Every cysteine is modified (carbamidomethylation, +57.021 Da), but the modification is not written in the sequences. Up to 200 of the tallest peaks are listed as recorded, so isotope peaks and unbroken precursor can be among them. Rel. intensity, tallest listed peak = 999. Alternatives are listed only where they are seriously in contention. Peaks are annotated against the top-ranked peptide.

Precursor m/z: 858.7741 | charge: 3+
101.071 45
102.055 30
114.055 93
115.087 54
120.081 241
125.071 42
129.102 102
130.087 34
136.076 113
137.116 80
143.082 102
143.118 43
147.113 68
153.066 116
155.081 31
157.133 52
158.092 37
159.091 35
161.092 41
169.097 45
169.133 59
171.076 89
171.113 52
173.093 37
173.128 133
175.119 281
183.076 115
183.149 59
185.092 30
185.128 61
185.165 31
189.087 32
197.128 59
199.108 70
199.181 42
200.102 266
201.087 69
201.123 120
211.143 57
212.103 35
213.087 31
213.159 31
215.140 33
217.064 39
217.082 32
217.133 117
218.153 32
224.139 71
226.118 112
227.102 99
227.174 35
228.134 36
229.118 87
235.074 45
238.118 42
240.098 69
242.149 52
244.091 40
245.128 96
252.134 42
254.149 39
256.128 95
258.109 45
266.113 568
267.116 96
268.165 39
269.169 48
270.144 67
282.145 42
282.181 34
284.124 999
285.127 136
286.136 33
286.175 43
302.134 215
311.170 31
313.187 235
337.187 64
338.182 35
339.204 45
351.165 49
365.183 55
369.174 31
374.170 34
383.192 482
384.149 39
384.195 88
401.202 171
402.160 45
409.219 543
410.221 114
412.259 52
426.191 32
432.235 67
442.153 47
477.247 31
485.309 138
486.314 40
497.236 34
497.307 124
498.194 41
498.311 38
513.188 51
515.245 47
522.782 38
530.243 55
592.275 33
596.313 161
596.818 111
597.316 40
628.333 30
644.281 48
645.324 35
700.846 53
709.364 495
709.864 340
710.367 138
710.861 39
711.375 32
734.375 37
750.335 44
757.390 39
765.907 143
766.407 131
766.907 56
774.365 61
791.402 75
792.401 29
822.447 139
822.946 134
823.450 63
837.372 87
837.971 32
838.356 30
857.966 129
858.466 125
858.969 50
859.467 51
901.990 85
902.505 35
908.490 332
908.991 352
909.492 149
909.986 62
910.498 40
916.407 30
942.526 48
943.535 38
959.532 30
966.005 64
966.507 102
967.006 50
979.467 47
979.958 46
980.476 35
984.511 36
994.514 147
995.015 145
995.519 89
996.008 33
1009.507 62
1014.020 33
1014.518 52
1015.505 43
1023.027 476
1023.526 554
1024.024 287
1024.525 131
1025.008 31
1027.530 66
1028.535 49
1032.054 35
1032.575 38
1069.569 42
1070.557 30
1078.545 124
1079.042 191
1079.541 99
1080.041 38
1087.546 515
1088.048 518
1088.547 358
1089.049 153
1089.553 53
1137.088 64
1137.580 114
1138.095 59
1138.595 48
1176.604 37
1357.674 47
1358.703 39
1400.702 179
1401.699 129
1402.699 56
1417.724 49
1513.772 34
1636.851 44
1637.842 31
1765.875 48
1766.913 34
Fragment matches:
102.055: E immonium
114.055: b1
120.081: F immonium
136.076: Y immonium
155.081: internal-GP
157.133: internal-AL-28
158.092: y1-17
161.092: internal-ST-28
171.076: internal-ST-18
173.093: a2
173.128: internal-TV-28
175.119: y1
183.076: b2-18
183.149: internal-LP-28
185.128: internal-AL
189.087: internal-ST
199.108: internal-PE-28
199.181: internal-LL-28
201.087: b2
201.123: internal-TV
211.143: internal-LP
217.082: internal-DT
217.133: internal-FP-28
227.102: internal-PE
227.174: internal-LL
229.118: internal-VE
244.091: internal-EGG
245.128: internal-FP
268.165: internal-GPL
284.124: b3-18
285.127: b3-18+i
286.175: internal-TAL
302.134: b3
338.182: y2
374.170: internal-PEF
383.192: b4-18
384.195: b4-18+i
401.202: b4
409.219: y3
410.221: y3+i
522.782: y9^2
530.243: b5
596.313: y10^2
596.818: y10^2+i
597.316: y10^2+2i
644.281: b7
700.846: y12-17^2
709.364: y12^2
709.864: y12^2+i
710.367: y12^2+2i
757.390: y13-17^2
765.907: y13^2
766.407: y13^2+i
766.907: y13^2+2i
791.402: y7
792.401: y7+i
822.447: y14^2
822.946: y14^2+i
823.450: y14^2+2i
908.490: y16^2
908.991: y16^2+i
909.492: y16^2+2i
909.986: y16^2+3i
966.005: y17^2
966.507: y17^2+i
967.006: y17^2+2i
994.514: y18^2
995.015: y18^2+i
995.519: y18^2+2i
1014.020: y19-18^2
1014.518: y19-17^2
1023.027: y19^2
1023.526: y19^2+i
1024.024: y19^2+2i
1024.525: y19^2+3i
1027.530: y9-17
1028.535: y9-17+i
1078.545: y20-18^2
1079.042: y20-17^2
1079.541: y20-17^2+i
1080.041: y20-17^2+2i
1087.546: y20^2
1088.048: y20^2+i
1088.547: y20^2+2i
1089.049: y20^2+3i
1137.088: y21^2
1137.580: y21^2+i
1400.702: y12-17
1401.699: y12-17+i
1402.699: y12-17+2i
1417.724: y12
1513.772: y13-17
1765.875: b17-18
Interpretation: (ac)-ASTVEGGDTALLPEFPRGPLDAYR
Est. probability: 99%
PTMs: acetylation on the N-terminus
Intensity explained: 68%
Source protein: Peroxisomal acyl-coenzyme A oxidase 3 (ACOX3, O15254)
Protein's organism: Homo sapiens
Observed mass: 2573.300 Da
Residues the ladder does not order: T9-A10, P13-E14, P16-R17, G18-D21

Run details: The sample is from Homo sapiens. Sample conditions: material: breast tumour tissue (FFPE) spiked with super-SILAC mix. Enzyme used for proteolysis: trypsin. The fragmentation method was HCD.